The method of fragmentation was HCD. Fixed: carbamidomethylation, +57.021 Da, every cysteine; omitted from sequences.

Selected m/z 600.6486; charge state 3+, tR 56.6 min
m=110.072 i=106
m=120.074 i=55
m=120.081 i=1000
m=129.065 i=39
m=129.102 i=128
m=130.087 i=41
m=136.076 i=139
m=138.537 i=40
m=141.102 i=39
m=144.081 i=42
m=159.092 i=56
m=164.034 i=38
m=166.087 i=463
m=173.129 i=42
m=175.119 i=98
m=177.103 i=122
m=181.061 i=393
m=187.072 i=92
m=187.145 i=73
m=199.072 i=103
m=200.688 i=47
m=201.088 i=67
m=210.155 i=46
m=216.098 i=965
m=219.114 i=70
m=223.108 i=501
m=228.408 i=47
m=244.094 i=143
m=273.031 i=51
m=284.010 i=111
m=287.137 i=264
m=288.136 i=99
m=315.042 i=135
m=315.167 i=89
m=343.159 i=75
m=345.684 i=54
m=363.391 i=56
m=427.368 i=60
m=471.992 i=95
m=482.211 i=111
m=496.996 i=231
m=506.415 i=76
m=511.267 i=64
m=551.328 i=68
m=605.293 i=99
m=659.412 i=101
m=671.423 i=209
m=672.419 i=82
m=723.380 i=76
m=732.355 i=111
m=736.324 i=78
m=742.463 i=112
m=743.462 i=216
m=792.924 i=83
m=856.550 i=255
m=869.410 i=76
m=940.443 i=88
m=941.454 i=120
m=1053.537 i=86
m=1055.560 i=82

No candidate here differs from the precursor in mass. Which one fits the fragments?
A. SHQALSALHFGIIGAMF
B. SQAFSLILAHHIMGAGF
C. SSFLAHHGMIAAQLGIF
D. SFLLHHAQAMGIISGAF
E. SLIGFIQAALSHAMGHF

The peptide is SQAFSLILAHHIMGAGF (B). Matched b and y fragment ions: 1 for A, 10 for B, 1 for C, 1 for D and 1 for E.

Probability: 0.99
Annotated peaks: Imm-F (120.081), b2 (216.098), y2 (223.108), y1 (166.087), b3 (287.137), y7 (732.355), y5 (482.211), Imm-H (110.072), b2-NH3 (199.072), y9 (940.443), y10 (1053.537), y15++ (792.924), y8 (869.410), internal-AF (219.114), internal-GA (129.065)